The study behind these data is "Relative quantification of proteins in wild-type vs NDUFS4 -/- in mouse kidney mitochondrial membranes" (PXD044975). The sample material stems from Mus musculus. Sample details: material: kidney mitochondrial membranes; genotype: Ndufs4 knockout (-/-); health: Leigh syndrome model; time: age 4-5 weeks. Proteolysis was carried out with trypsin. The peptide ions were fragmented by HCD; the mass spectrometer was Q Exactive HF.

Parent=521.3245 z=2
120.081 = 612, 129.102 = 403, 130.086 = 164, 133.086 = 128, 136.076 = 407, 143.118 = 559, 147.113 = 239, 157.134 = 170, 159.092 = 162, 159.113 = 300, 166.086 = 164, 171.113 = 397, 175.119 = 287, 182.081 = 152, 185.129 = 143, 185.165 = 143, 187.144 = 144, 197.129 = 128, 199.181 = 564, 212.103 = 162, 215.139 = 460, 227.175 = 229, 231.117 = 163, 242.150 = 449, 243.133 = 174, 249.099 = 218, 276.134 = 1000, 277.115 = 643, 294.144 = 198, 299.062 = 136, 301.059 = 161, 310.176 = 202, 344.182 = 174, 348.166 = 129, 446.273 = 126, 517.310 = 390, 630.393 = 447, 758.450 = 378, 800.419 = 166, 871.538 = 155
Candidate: AVIQIASALR
Assignment confidence: 99%
Competing matches: none found
Modified residues: none | Molecular formula: C46H84N14O13 | Bond coverage: 6 of 9 | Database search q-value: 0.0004 | Protein: Enoyl-[acyl-carrier-protein] reductase, mitochondrial (Mecr, Q9DCS3) | Location: 199-208 | Organism: Mus musculus | Neutral mass: 1040.634 Da | Stretches of unproven order: A1-V2, S7-L9
Matched peaks:
120.081 = 612 [n/a], 129.102 = 403 [n/a], 130.086 = 164 [n/a], 133.086 = 128 [n/a], 136.076 = 407 [n/a], 143.118 = 559 [a2], 147.113 = 239 [n/a], 157.134 = 170 [n/a], 159.092 = 162 [n/a], 159.113 = 300 [n/a], 166.086 = 164 [n/a], 171.113 = 397 [b2], 175.119 = 287 [y1], 182.081 = 152 [n/a], 185.129 = 143 [n/a], 185.165 = 143 [n/a], 187.144 = 144 [n/a], 197.129 = 128 [n/a], 199.181 = 564 [n/a], 212.103 = 162 [n/a], 215.139 = 460 [n/a], 227.175 = 229 [n/a], 231.117 = 163 [n/a], 242.150 = 449 [n/a], 243.133 = 174 [n/a], 249.099 = 218 [n/a], 276.134 = 1000 [n/a], 277.115 = 643 [n/a], 294.144 = 198 [n/a], 299.062 = 136 [n/a], 301.059 = 161 [n/a], 310.176 = 202 [n/a], 344.182 = 174 [n/a], 348.166 = 129 [n/a], 446.273 = 126 [y4], 517.310 = 390 [y5], 630.393 = 447 [y6], 758.450 = 378 [y7], 800.419 = 166 [n/a], 871.538 = 155 [y8]